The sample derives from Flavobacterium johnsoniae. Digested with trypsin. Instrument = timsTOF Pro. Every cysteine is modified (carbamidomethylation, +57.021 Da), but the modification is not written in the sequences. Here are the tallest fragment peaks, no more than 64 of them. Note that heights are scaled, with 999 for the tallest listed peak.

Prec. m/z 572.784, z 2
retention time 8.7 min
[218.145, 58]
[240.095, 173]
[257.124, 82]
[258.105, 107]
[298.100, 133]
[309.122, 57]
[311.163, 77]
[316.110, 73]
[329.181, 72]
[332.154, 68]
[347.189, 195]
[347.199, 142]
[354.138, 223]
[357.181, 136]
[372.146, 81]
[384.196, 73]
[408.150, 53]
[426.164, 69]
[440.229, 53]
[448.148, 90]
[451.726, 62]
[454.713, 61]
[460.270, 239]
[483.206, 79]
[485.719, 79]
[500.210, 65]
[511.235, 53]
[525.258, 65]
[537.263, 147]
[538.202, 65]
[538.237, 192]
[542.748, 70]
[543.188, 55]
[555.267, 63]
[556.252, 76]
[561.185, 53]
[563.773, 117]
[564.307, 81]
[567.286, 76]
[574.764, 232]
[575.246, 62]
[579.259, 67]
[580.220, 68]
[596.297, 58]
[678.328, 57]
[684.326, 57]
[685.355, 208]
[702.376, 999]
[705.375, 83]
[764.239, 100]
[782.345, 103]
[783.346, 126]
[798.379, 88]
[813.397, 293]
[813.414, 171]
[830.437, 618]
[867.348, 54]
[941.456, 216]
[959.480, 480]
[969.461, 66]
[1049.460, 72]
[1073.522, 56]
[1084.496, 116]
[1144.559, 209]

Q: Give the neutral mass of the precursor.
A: Mass (neutral) 1143.553 Da, computed as (m/z − 1.00728) × 2.

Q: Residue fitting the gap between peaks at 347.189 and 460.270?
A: Difference 113.081, in line with leucine or isoleucine (L/I) (residue mass 113.084).

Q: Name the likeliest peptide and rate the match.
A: ANEQQNLEAK
Probability: 0.99
Not ruled out: none in contention

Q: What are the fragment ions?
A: 347.19: y3 | 460.27: y4 | 702.38: y6 | 830.44: y7 | 959.48: y8 | 1073.52: y9 | 537.26: y9++ | 798.38: b7 | 329.18: y3-H2O | 685.36: y6-NH3 | 813.41: y7-NH3 | 941.46: y8-H2O | 298.10: b3-NH3 | 426.16: b4-NH3 | 563.77: precursor-H2O++ | 1144.56: precursor | 257.12: internal-QQ | 500.21: internal-NEQQ

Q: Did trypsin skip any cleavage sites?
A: Zero.

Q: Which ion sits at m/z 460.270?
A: It is y4 at m/z 460.270: the last 4 residues (LEAK), charge 1+.

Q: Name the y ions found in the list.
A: y3, y4, y6, y7, y8 and y9.

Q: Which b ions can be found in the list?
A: b7.